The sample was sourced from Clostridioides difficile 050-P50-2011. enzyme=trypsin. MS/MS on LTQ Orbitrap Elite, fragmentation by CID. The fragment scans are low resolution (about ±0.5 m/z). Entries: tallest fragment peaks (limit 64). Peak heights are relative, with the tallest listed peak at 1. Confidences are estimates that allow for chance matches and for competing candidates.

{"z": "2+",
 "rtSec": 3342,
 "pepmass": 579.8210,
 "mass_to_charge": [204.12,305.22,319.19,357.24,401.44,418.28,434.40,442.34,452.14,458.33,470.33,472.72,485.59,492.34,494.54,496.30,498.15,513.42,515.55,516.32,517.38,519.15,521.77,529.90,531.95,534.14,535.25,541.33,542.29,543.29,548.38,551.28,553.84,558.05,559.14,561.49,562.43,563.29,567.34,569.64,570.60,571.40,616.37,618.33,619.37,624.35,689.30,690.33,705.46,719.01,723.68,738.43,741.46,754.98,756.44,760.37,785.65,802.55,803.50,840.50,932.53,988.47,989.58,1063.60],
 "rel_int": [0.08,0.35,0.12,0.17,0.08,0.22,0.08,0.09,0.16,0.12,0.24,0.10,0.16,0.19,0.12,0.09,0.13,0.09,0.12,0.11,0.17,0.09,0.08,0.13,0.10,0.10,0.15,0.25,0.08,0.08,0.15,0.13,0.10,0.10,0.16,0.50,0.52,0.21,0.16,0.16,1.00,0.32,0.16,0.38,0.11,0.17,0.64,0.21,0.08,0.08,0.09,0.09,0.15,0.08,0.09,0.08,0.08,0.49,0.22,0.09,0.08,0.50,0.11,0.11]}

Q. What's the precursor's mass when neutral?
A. 1157.627 Da, from (m/z − 1.00728) × 2.

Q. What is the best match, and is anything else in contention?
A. GIGELATVVDGK - secure

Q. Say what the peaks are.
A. {"y2": 204.12, "y3": 319.19, "b4": 357.24, "y4": 418.28, "a5": 442.34, "b5": 470.33, "y5": 517.38, "b6": 541.33, "b6 isotope": 542.29, "p-H2O 2+": 570.60, "y6": 618.33, "y6 isotope": 619.37, "b7-H2O": 624.35, "y7": 689.30, "y7 isotope": 690.33, "b8": 741.46, "y8-NH3": 785.65, "y8": 802.55, "y8 isotope": 803.50, "b9": 840.50, "y10": 988.47, "y10 isotope": 989.58}